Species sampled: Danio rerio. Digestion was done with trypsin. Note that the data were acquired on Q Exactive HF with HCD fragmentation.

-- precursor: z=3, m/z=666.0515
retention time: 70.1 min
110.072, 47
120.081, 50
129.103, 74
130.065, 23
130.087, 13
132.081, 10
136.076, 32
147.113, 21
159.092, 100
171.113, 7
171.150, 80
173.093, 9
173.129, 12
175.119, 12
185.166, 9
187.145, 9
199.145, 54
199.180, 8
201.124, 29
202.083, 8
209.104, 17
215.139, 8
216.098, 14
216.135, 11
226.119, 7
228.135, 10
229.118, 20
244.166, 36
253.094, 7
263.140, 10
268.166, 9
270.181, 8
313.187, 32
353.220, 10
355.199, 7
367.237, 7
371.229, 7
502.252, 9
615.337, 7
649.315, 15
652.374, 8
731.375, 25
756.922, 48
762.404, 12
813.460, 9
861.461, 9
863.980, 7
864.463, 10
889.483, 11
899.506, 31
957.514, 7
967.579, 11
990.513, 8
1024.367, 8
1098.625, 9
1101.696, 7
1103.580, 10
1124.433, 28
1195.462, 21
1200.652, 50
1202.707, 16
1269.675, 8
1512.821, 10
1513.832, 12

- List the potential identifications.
  VVATLPSKPIEVFIEEPK (0.99)

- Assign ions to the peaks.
  120.081 is immonium F; 129.103 is y1-H2O; 130.087 is y1-NH3; 147.113 is y1; 171.113 is internal VA; 171.150 is a2; 173.093 is internal AT; 187.145 is internal TL-CO; 199.145 is b2; 201.124 is internal EV-CO; 215.139 is internal TL; 216.135 is internal SK; 229.118 is internal EV; 244.166 is y2; 270.181 is b3; 313.187 is internal PSK; 353.220 is b4-H2O; 355.199 is y3-H2O; 371.229 is b4; 502.252 is y4; 615.337 is y5; 756.922 is y13++; 762.404 is y6; 813.460 is y14++; 861.461 is y7; 863.980 is y15++; 899.506 is y16++; 990.513 is y8; 1200.652 is y10; 1512.821 is y13; 1513.832 is y13 isotope

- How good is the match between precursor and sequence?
  Taking 666.0504 as the calculated m/z, the error equals +1.7 ppm.

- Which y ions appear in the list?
  y1, y2, y4, y5, y6, y7, y8, y10, y13, y14, y15 and y16.

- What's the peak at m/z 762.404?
  The peak at m/z 762.404 is the ion y6, which here means the last 6 residues (FIEEPK), charge 1+.